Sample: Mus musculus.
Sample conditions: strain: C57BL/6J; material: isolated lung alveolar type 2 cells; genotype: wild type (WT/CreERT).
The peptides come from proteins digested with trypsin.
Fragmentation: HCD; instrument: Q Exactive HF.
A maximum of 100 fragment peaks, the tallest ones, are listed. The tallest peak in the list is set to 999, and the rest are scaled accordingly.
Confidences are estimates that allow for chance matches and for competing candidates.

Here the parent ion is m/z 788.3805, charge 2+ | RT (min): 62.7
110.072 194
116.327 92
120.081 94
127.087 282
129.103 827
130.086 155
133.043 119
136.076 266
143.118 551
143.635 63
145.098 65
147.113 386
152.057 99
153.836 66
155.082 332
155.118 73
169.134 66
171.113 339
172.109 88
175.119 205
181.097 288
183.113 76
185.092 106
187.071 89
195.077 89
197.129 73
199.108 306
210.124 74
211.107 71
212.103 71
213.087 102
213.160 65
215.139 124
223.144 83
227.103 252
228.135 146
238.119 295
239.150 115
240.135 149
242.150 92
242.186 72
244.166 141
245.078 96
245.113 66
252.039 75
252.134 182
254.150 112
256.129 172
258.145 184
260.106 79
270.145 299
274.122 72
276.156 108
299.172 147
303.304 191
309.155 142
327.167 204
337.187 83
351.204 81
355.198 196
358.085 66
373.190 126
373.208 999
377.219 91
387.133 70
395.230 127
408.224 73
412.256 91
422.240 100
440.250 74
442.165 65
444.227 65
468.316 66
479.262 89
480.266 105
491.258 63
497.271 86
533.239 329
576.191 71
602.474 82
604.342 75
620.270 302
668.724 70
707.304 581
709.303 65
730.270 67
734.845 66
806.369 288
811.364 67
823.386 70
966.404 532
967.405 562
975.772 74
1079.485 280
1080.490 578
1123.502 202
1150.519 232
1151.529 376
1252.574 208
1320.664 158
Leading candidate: GLGPTALC(cam)VSSC(cam)PEK, 99%
Mass error: +2.0 ppm
Bond coverage: 12 of 14
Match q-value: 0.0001
From protein: Choline transporter-like protein 3 (Slc44a3, Q921V7)
Protein positions: 112-126
Taxon: Mus musculus
Observed mass: 1574.746 Da
Peaks accounted for:
  373.208 y3
  129.103 y1-H2O
  707.304 y6
  967.405 y8 13C
  143.118 a2
  966.404 y8
  147.113 y1
  171.113 b2
  533.239 y4
  620.270 y5
  270.145 internal PTA
  238.119 internal GPT-H2O
  806.369 y7
  1079.485 y9
  1150.519 y10
  327.167 internal GPTA
  355.198 y3-H2O
  258.145 y2-H2O
  252.134 internal PTA-H2O
  256.129 internal GPT
  130.086 y1-NH3
  228.135 b3
  373.190 internal LC(cam)V
  133.043 imm. C(cam)
  276.156 y2
  479.262 b6-H2O
  497.271 b6
  210.124 b3-H2O
  408.224 b5-H2O
  387.133 internal C(cam)PE
  444.227 internal ALC(cam)V